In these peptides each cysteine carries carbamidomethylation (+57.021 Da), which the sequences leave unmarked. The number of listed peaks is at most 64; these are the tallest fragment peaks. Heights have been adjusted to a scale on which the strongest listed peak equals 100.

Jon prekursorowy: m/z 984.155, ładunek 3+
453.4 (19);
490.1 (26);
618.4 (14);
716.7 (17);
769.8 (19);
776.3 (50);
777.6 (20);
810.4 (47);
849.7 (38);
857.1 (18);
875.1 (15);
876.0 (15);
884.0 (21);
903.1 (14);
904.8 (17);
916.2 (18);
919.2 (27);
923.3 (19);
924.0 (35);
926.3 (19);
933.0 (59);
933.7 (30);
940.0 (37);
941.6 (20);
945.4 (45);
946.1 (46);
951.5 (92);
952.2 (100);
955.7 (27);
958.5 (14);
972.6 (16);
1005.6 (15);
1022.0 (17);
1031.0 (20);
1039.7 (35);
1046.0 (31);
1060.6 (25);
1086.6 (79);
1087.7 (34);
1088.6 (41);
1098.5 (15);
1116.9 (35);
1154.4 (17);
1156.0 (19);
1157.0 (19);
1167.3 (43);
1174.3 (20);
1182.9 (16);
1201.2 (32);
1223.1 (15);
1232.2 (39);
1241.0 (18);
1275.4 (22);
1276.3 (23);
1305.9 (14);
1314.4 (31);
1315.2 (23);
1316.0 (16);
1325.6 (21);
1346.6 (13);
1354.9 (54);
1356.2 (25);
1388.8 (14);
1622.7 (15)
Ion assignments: y7 (776.3); y8 (923.3); y9 (1086.6); y10 (1201.2); y11 (1314.4); y15++ (849.7); y23++ (1354.9); y24+++ (946.1); b8 (958.5); b16++ (933.0); b20++ (1167.3); b24++ (1388.8); b24+++ (926.3); y20-H2O++ (1157.0); b10-H3PO4 (1154.4); b12-H2O++ (716.7); b16-H3PO4++ (884.0); b16-H2O++ (924.0); b17-H2O++ (1005.6); b14-H3PO4++ or b13++ (769.8); b23-H3PO4++ or b22++ (1275.4); y22++ or y23-H3PO4++ (1305.9); precursor-H3PO4+++ (951.5); y9 M+1 (1087.7); y11 M+1 (1315.2)
Peptide candidates:
1. NKPLS(+79.97)PIKLT(+79.97)PTSVLDYFGTESVQR [0.75]
2. NKPLS(+79.97)PIKLTPTS(+79.97)VLDYFGTESVQR [0.10]
3. none of these [0.15]
The fragments leave the site open.

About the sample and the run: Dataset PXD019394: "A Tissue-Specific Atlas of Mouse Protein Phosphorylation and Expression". Organism of origin: Mus musculus. Experimental condition: run type: fraction series; material: testis; extract: phosphopeptides, SCX-IMAC enrichment; fraction: 8. The protease here was trypsin. Spectra were acquired by CID fragmentation; the instrument was LTQ Orbitrap. Fragment masses are of low resolution, good to about 0.5 m/z.